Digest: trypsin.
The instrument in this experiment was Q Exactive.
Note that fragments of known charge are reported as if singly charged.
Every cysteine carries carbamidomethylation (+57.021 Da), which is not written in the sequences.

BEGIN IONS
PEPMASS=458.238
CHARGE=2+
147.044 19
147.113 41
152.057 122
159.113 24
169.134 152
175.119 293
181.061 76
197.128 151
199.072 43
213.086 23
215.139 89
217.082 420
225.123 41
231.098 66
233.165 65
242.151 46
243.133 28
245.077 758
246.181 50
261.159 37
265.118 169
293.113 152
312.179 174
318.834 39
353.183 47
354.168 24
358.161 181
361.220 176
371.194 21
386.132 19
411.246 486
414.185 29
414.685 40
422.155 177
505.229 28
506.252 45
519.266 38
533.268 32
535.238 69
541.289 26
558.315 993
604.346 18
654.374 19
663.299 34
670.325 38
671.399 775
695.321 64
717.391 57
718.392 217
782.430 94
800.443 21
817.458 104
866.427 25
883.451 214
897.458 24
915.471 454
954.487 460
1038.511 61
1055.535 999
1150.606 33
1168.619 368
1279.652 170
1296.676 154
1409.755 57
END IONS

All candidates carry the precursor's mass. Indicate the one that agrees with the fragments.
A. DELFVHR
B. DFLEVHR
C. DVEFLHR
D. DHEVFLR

(A)

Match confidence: 0.99
Peak annotations: 558.315 y4; 671.399 y5; 245.077 b2; 411.246 y3; 915.471 prec; 217.082 a2; 175.119 y1; 358.161 b3; 312.179 y2; 782.430 y6-H2O; 215.139 int(EL-CO); 233.165 int(LF-CO); 225.123 int(EL-H2O); 261.159 int(LF); 243.133 int(EL); 505.229 b4; 541.289 y4-NH3; 800.443 y6; 654.374 y5-NH3